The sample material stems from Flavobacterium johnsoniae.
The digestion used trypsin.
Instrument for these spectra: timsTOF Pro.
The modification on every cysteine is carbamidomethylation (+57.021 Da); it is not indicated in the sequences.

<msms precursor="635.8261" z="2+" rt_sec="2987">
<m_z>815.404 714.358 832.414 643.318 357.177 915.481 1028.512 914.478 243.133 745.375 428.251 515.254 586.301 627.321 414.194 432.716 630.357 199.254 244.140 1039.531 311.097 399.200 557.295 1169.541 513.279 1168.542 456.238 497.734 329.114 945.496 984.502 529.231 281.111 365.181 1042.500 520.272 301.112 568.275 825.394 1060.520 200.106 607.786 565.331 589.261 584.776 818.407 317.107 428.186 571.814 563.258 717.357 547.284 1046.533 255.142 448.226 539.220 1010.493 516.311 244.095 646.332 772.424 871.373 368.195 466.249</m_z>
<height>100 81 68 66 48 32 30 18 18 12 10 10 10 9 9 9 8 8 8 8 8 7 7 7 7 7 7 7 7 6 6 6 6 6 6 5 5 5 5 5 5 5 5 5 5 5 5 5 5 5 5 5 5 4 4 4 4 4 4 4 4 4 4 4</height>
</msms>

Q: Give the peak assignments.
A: y_4 (586.30); y_5 +G (643.32); y_6 +A (714.36); y_7 +T (815.40); y_8 +V (914.48); y_9 +N (1028.51); b_2 +LE (243.13); b_3 +N (357.18); b_4 +V (456.24); b_5 +T (557.30); y_7-18^2+ (399.20); y_9-18 (1010.49); a_4 (428.25); prec-17^2+ (627.32); int. EN (244.10)

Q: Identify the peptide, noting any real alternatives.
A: LENVTAGYTFR
Confidence: very high

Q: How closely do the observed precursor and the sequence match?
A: From the calculated m/z, 635.8250, an error of +1.8 ppm follows.

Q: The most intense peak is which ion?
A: The signal at m/z 815.404 corresponds to y_7, namely the last 7 residues (TAGYTFR), charge 1+.